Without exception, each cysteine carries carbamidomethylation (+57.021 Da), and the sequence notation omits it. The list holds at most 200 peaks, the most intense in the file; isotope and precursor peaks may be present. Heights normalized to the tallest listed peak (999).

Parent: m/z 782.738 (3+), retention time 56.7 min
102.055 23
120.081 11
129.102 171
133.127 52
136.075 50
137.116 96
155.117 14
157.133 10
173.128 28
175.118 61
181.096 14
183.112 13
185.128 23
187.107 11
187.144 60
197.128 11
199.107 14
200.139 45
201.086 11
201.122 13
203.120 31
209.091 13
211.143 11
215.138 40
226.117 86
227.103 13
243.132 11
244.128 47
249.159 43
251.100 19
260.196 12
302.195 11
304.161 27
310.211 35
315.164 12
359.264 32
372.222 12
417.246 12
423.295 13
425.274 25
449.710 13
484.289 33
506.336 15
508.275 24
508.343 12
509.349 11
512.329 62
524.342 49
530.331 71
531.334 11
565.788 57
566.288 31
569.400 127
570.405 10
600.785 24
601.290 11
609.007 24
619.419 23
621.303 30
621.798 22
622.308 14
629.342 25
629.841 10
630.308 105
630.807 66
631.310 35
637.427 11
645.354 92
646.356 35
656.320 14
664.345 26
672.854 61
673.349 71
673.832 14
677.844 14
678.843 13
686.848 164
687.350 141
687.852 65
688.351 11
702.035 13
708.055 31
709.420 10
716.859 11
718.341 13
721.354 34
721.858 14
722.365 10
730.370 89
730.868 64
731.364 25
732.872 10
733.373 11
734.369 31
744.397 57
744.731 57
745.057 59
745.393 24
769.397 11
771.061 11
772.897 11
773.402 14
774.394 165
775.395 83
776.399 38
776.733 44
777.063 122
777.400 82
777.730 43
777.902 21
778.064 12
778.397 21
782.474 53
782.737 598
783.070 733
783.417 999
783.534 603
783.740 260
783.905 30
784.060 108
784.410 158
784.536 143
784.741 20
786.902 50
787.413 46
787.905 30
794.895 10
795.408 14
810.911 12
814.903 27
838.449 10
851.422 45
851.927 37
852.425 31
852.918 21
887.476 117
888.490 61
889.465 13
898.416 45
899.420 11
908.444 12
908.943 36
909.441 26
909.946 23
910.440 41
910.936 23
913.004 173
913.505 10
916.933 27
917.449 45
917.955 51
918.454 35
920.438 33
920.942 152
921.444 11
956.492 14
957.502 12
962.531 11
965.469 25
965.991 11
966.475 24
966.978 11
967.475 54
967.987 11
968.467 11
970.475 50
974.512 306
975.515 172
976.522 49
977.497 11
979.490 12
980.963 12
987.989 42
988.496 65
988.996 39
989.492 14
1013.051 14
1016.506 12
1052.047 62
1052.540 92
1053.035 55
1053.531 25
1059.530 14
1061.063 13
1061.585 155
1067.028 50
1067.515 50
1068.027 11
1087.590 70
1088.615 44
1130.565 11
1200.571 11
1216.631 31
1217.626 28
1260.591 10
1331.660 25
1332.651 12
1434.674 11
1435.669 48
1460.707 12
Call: DKKKEEKEDEISLEDLIER
Reliability: 99%
Other contenders: n/a
Mods: none
Formula: C99H168N26O39
Intensity explained: 47%
Bond coverage: 16 of 18
Species: Homo sapiens
Neutral mass: 2345.192 Da
Peaks accounted for:
102.055: immonium E
173.128: int IS-CO
175.118: y1
183.112: int IS-H2O
201.122: int IS
215.138: int EI-CO
226.117: b2-H2O
227.103: b2-NH3
243.132: int EI
244.128: b2
304.161: y2
372.222: b3
417.246: y3
508.275: b8(2+)
512.329: y4-H2O
530.331: y4
531.334: y4 isotope
565.788: b9(2+)
566.288: b9(2+) isotope
621.303: b10-H2O(2+)
630.308: b10(2+)
630.807: b10(2+) isotope
631.310: b10(2+) 2nd isotope
645.354: y5
646.356: y5 isotope
677.844: b11-H2O(2+)
686.848: b11(2+)
687.350: b11(2+) isotope
687.852: b11(2+) 2nd isotope
688.351: b11(2+) 3rd isotope
721.354: b12-H2O(2+)
721.858: b12-H2O(2+) isotope
722.365: b12-H2O(2+) 2nd isotope
730.370: b12(2+)
730.868: b12(2+) isotope
731.364: b12(2+) 2nd isotope
744.397: y18(3+)
744.731: y18(3+) isotope
774.394: y6
775.395: y6 isotope
776.399: y6 2nd isotope
777.063: precursor-NH3(3+)
777.400: precursor-NH3(3+) isotope
777.730: precursor-NH3(3+) 2nd isotope
778.064: precursor-NH3(3+) 3rd isotope
782.737: precursor(3+)
783.070: precursor(3+) isotope
786.902: b13(2+)
794.895: y13(2+)
851.422: b14(2+)
851.927: b14(2+) isotope
852.425: b14(2+) 2nd isotope
887.476: y7
908.943: b15(2+)
909.441: b15(2+) isotope
909.946: b15(2+) 2nd isotope
956.492: y8-H2O
957.502: y8-H2O isotope
965.469: b16(2+)
974.512: y8
975.515: y8 isotope
976.522: y8 2nd isotope
979.490: y16-NH3(2+)
987.989: y16(2+)
988.496: y16(2+) isotope
988.996: y16(2+) 2nd isotope
989.492: y16(2+) 3rd isotope
1052.047: y17(2+)
1052.540: y17(2+) isotope
1053.035: y17(2+) 2nd isotope
1053.531: y17(2+) 3rd isotope
1087.590: y9
1130.565: b9
1216.631: y10
1217.626: y10 isotope
1331.660: y11
1460.707: y12

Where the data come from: Material from Homo sapiens was analysed. The sample: extract: whole proteome; method: triplex SILAC (light/medium/heavy), basic reversed-phase fractionation, Q Exactive; silac mix: light lenalidomide 1 uM, medium lenalidomide 10 uM, heavy DMSO; fraction: 13. Digested with trypsin. The data were collected using HCD fragmentation.